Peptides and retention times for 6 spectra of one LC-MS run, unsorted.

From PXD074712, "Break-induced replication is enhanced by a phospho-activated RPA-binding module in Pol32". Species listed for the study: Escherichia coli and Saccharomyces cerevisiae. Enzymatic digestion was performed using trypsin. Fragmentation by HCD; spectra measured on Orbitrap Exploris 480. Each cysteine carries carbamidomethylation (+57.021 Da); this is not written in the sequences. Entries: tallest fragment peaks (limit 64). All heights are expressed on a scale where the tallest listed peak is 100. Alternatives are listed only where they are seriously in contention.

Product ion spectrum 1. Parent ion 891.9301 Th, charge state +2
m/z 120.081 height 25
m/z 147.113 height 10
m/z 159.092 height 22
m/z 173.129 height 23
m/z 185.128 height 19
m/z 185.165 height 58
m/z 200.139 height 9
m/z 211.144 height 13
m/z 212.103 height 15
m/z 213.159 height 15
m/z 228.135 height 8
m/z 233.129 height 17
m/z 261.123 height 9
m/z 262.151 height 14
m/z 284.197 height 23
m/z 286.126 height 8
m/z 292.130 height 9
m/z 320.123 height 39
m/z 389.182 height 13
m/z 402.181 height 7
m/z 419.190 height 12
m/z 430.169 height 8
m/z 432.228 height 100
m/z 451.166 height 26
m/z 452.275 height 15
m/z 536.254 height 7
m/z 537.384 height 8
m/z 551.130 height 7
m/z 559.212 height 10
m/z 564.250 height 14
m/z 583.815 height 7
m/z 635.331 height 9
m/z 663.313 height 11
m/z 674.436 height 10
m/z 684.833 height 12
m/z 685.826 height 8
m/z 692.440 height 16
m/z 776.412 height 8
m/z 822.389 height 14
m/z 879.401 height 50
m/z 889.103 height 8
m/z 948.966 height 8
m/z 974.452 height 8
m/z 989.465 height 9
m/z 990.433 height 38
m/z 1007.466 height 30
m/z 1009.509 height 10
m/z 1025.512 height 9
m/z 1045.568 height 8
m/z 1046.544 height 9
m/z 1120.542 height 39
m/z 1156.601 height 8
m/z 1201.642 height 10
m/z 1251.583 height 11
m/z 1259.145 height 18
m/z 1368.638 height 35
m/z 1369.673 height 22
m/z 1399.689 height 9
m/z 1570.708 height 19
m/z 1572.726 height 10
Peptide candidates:
1. VIN[+0.9840]GFMIQGGGFEPGMK - 98%
Marked peaks:
| m/z | ion |
|---|---|
| 147.113 | y1 +K |
| 432.228 | y4 +PGM |
| 822.389 | y8 |
| 879.401 | y9 +G |
| 1007.466 | y10 +Q |
| 1120.542 | y11 +I |
| 1251.583 | y12 +M |
| 1570.708 | y15 +N[+0.9840]GF |
| 213.159 | b2 +VI |
| 663.313 | b6 |
| 776.412 | b7 +I |
| 261.123 | y2-NH3 |
| 989.465 | y10-H2O |
| 990.433 | y10-NH3 |
| 185.165 | a2 |
| 320.123 | internal N[+0.9840]GF |
| 451.166 | internal N[+0.9840]GFM |
| 120.081 | immonium F |
Retention time: 48.5 min

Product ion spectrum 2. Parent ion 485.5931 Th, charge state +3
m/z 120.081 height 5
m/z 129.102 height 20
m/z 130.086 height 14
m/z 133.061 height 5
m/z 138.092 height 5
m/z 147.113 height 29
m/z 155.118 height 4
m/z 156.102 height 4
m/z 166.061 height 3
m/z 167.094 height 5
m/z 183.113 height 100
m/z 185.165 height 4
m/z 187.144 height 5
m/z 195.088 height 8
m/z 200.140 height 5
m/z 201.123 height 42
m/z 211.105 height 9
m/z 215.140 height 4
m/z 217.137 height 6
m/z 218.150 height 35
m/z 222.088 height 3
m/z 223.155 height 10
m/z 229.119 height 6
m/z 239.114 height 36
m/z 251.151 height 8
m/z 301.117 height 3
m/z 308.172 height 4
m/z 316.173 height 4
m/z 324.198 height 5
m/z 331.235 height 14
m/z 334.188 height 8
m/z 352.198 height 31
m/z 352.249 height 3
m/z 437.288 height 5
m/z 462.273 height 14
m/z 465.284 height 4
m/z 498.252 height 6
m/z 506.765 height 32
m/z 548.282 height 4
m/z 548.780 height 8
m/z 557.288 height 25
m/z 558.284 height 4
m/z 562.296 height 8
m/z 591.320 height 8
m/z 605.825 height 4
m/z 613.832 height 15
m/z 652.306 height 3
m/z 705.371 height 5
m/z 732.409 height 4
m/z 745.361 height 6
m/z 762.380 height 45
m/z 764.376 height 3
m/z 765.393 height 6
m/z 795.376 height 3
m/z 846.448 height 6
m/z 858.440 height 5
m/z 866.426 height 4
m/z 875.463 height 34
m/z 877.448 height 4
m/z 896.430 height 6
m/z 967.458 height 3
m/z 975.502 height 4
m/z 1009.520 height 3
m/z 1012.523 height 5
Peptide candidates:
1. EVLTHIGNEMLAK - 99%
Marked peaks:
| m/z | ion |
|---|---|
| 147.113 | y1 +K |
| 218.150 | y2 +A |
| 331.235 | y3 +L |
| 462.273 | y4 +M |
| 591.320 | y5 +E |
| 705.371 | y6 +N |
| 762.380 | y7 +G |
| 875.463 | y8 +I |
| 1012.523 | y9 +H |
| 506.765 | y9^2+ |
| 557.288 | y10^2+ +T |
| 613.832 | y11^2+ +L |
| 229.119 | b2 +EV |
| 129.102 | y1-H2O |
| 130.086 | y1-NH3 |
| 200.140 | y2-H2O |
| 745.361 | y7-NH3 |
| 858.440 | y8-NH3 |
| 498.252 | y9-NH3^2+ |
| 548.282 | y10-H2O^2+ |
| 548.780 | y10-NH3^2+ |
| 211.105 | b2-H2O |
| 562.296 | b5-H2O |
| 732.409 | b7-H2O |
| 846.448 | b8-H2O |
| 975.502 | b9-H2O |
| 201.123 | a2 |
| 187.144 | internal LT-CO |
| 215.140 | internal LT |
| 223.155 | internal HI-CO |
| 239.114 | internal TH |
| 251.151 | internal HI |
| 301.117 | internal GNE |
| 308.172 | internal HIG |
| 334.188 | internal LTH-H2O |
| 352.198 | internal LTH |
| 465.284 | internal LTHI |
Retention time: 30.7 min

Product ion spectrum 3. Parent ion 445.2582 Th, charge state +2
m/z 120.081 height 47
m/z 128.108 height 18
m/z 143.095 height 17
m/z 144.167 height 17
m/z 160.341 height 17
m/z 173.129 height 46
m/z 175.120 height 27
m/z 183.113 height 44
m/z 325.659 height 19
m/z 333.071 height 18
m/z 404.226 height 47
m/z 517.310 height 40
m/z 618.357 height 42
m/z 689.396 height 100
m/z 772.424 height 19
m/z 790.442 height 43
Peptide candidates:
1. VTATLGTAR - 99%
Marked peaks:
| m/z | ion |
|---|---|
| 175.120 | y1 +R |
| 404.226 | y4 +GTA |
| 517.310 | y5 +L |
| 618.357 | y6 +T |
| 689.396 | y7 +A |
| 790.442 | y8 +T |
| 183.113 | b2-H2O |
| 173.129 | a2 |
Retention time: 35.5 min

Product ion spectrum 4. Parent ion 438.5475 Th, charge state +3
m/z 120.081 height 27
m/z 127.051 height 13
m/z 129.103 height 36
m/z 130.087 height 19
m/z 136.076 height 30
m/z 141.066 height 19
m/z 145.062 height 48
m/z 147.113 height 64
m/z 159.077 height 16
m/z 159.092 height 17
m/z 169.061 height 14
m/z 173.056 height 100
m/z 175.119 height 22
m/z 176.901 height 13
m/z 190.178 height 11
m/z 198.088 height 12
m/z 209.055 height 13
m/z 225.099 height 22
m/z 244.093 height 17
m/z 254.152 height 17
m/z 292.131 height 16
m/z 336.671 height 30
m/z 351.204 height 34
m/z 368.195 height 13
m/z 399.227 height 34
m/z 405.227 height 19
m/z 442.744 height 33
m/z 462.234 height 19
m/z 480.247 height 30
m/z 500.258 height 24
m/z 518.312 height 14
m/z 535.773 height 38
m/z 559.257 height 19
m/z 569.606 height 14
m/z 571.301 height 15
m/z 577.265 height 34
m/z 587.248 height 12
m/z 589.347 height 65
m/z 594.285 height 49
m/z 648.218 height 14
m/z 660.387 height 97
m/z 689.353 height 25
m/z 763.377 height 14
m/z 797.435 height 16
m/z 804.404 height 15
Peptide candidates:
1. DGAAN[+0.9840]SHAAIMVR - 99%
Marked peaks:
| m/z | ion |
|---|---|
| 175.119 | y1 +R |
| 405.227 | y3 +MV |
| 518.312 | y4 +I |
| 589.347 | y5 +A |
| 660.387 | y6 +A |
| 797.435 | y7 +H |
| 399.227 | y7^2+ |
| 442.744 | y8^2+ +S |
| 500.258 | y9^2+ +N[+0.9840] |
| 535.773 | y10^2+ +A |
| 571.301 | y11^2+ +A |
| 173.056 | b2 +DG |
| 244.093 | b3 +A |
| 145.062 | a2 |
| 225.099 | internal SH |
Retention time: 22.1 min

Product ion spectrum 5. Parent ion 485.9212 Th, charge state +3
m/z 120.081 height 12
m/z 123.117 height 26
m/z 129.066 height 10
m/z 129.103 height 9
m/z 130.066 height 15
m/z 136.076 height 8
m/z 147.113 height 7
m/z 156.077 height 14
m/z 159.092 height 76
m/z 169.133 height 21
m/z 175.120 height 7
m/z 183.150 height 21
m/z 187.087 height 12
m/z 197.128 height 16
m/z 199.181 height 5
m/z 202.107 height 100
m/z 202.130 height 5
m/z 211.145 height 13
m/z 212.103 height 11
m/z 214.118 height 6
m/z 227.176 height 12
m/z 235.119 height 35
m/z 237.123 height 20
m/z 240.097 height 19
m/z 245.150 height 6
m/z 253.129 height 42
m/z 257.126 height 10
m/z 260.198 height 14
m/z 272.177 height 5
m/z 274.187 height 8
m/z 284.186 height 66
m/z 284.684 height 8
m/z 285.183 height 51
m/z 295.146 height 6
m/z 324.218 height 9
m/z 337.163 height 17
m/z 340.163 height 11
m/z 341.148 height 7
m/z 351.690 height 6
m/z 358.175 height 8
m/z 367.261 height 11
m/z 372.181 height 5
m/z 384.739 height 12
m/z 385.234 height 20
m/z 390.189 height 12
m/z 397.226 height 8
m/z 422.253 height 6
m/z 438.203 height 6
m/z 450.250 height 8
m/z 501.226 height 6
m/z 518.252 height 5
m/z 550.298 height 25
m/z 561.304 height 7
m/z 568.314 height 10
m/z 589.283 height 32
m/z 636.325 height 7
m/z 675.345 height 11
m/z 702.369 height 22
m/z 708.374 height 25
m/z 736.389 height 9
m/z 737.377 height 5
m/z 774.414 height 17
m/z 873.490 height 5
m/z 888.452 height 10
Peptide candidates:
1. QQTPLWLAQHPH - 99%
Marked peaks:
| m/z | ion |
|---|---|
| 156.077 | y1 +H |
| 253.129 | y2 +P |
| 390.189 | y3 +H |
| 518.252 | y4 +Q |
| 589.283 | y5 +A |
| 295.146 | y5^2+ |
| 702.369 | y6 +L |
| 351.690 | y6^2+ |
| 888.452 | y7 +W |
| 257.126 | b2 +QQ |
| 358.175 | b3 +T |
| 568.314 | b5 +PL |
| 235.119 | y2-H2O |
| 372.181 | y3-H2O |
| 501.226 | y4-NH3 |
| 240.097 | b2-NH3 |
| 340.163 | b3-H2O |
| 341.148 | b3-NH3 |
| 438.203 | b4-NH3 |
| 550.298 | b5-H2O |
| 736.389 | b6-H2O |
| 337.163 | internal AQH |
| 397.226 | internal PLW |
| 450.250 | internal LAQH |
| 159.092 | immonium W |
Retention time: 29.2 min

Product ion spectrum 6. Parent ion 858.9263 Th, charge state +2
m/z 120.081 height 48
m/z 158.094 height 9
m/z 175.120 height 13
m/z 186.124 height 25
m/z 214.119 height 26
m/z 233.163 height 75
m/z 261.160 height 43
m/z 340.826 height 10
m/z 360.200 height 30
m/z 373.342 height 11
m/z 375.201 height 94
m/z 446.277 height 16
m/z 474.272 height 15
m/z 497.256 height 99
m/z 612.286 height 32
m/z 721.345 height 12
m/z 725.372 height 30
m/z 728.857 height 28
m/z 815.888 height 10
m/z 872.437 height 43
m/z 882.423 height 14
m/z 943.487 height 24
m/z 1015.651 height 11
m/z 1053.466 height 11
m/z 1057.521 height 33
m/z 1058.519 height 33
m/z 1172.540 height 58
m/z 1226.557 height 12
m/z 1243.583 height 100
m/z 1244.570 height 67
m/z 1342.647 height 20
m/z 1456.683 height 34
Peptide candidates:
1. FINVADNAFLDHGQR - 99%
Marked peaks:
| m/z | ion |
|---|---|
| 175.120 | y1 +R |
| 360.200 | y3 +GQ |
| 497.256 | y4 +H |
| 612.286 | y5 +D |
| 725.372 | y6 +L |
| 872.437 | y7 +F |
| 943.487 | y8 +A |
| 1057.521 | y9 +N |
| 1172.540 | y10 +D |
| 1243.583 | y11 +A |
| 1342.647 | y12 +V |
| 1456.683 | y13 +N |
| 728.857 | y13^2+ |
| 261.160 | b2 +FI |
| 375.201 | b3 +N |
| 474.272 | b4 +V |
| 158.094 | y1-NH3 |
| 1226.557 | y11-NH3 |
| 233.163 | a2 |
| 446.277 | a4 |
| 186.124 | internal NV-CO |
| 214.119 | internal NV |
| 120.081 | immonium F |
| 1058.519 | y9 M+1 |
Retention time: 48.7 min